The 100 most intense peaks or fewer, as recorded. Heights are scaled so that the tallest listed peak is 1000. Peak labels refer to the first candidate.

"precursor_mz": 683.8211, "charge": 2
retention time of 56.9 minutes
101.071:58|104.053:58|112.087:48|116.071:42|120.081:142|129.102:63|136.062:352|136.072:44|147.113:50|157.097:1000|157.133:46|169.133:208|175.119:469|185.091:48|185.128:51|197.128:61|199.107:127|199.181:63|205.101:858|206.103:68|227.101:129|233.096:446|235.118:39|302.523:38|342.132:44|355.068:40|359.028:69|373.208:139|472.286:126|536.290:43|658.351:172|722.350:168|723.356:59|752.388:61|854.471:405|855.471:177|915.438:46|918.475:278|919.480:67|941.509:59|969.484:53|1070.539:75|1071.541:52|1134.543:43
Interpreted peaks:
- 104.053: imm(M)
- 112.087: imm(R-NH3)
- 175.119: y1
- 205.101: a2
- 206.103: a2 iso1
- 233.096: b2
- 472.286: y4-CH4SO
- 536.290: y4
- 658.351: y6-CH4SO
- 722.350: y6
- 723.356: y6 iso1
- 854.471: y8-CH4SO
- 855.471: y8-CH4SO iso1
- 918.475: y8
- 919.480: y8 iso1
- 1134.543: y10
ID: TMTDPVADM(ox)LTR
How sure: 90%
Mods: oxidation on M9 | Molecular formula: C55H95N15O21S2 | Calculated mass: 1365.6268 Da | Precursor mass error: +0.6 ppm | Matched intensity: 52% | Bonds covered: 5 of 11 | Precursor neutral mass: 1365.628 Da

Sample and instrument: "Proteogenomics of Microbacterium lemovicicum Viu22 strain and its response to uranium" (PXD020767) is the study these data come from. The sample was obtained from Microbacterium sp. LEw-1055. Conditions of this sample: strain: Viu22. Proteolysis: trypsin. Note that the instrument was Q Exactive HF.